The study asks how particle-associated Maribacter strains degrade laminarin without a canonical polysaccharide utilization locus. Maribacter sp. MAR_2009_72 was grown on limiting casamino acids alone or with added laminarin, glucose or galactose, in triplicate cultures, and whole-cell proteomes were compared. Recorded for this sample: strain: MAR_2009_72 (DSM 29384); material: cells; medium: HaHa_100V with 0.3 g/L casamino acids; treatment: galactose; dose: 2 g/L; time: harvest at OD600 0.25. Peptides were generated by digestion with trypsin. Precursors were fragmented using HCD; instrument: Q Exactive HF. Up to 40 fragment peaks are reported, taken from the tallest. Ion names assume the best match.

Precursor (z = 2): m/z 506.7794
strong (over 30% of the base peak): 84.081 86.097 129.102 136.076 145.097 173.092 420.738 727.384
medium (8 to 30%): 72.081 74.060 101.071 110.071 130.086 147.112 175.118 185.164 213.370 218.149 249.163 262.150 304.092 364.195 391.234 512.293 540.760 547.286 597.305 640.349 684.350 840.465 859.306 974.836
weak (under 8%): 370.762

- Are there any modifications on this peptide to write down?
  The answer is no.

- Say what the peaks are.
  74.060 = a1, 86.097 = imm(L/I), 101.071 = imm(Q), 110.071 = imm(H), 145.097 = a2, 173.092 = b2, 175.118 = y1, 262.150 = y2, 364.195 = y6(2+), 420.738 = y7(2+), 512.293 = y4, 640.349 = y5, 727.384 = y6, 840.465 = y7

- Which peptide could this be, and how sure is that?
  TAISQHLSR
Estimated probability: 99%

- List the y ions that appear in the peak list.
  y1, y2, y4, y5, y6 and y7.

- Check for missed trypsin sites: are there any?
  None present.

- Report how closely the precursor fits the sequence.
  The m/z should be 506.7803 in theory, so the error is -1.9 ppm.

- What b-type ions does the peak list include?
  b2.